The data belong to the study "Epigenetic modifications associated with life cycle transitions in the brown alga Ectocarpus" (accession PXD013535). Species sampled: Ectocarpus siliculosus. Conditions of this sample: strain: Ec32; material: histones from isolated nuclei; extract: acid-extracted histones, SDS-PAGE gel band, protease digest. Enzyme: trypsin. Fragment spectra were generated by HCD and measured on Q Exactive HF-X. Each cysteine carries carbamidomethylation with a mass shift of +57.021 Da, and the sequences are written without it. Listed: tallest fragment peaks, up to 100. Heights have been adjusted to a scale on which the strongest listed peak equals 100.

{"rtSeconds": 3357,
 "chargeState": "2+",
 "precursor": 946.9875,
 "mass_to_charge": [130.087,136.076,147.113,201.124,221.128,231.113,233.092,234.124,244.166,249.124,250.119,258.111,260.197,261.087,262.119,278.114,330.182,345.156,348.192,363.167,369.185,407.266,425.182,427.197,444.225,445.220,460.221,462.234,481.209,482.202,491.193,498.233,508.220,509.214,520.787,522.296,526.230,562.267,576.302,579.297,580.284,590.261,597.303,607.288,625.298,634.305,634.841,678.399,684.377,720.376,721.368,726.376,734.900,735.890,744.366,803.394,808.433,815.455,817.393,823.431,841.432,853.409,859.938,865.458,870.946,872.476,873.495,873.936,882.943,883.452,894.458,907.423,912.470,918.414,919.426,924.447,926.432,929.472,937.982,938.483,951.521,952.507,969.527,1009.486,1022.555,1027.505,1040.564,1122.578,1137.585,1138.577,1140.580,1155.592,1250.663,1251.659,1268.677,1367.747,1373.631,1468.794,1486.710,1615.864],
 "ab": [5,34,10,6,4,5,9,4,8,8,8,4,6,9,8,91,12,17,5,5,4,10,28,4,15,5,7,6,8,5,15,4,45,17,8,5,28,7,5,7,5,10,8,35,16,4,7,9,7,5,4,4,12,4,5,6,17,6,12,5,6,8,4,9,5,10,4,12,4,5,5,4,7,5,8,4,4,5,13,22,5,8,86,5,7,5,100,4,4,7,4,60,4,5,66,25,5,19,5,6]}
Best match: YNFTVIDAPGHRDFIK - 99%
Modifications: none
Chemical formula: C88H129N23O24
Calculated mass: 1891.9581 Da
Precursor mass error: +1.2 ppm
Source protein: Elongation factor 1-alpha (EEF1A2, D7FZS6)
Protein positions: 85-100
Species: Ectocarpus siliculosus
Observed mass: 1891.960 Da
Residues whose order the peaks leave open: none
Fragment ions:
147.11: y1
260.20: y2
407.27: y3
522.30: y4
678.40: y5
815.46: y6
872.48: y7
969.53: y8
1040.56: y9
520.79: y9++
1155.59: y10
1268.68: y11
634.84: y11++
1367.75: y12
684.38: y12++
1468.79: y13
734.90: y13++
1615.86: y14
808.43: y14++
865.46: y15++
278.11: b2
425.18: b3
526.23: b4
625.30: b5
853.41: b7
924.45: b8
1486.71: b13
817.39: b14++
873.94: b15++
130.09: y1-NH3
951.52: y8-H2O
952.51: y8-NH3
1022.56: y9-H2O
1137.59: y10-H2O
1250.66: y11-H2O
1251.66: y11-NH3
261.09: b2-NH3
508.22: b4-H2O
607.29: b5-H2O
720.38: b6-H2O
907.42: b8-NH3
250.12: a2
498.23: a4
597.30: a5
937.98: precursor-H2O++
938.48: precursor-NH3++
201.12: int(TV)
221.13: int(FT-CO)
231.11: int(FT-H2O)
234.12: int(NF-CO)
249.12: int(FT)
262.12: int(NF)
330.18: int(FTV-H2O)
345.16: int(NFT-H2O)
348.19: int(FTV)
363.17: int(NFT)
462.23: int(NFTV)
136.08: imm Y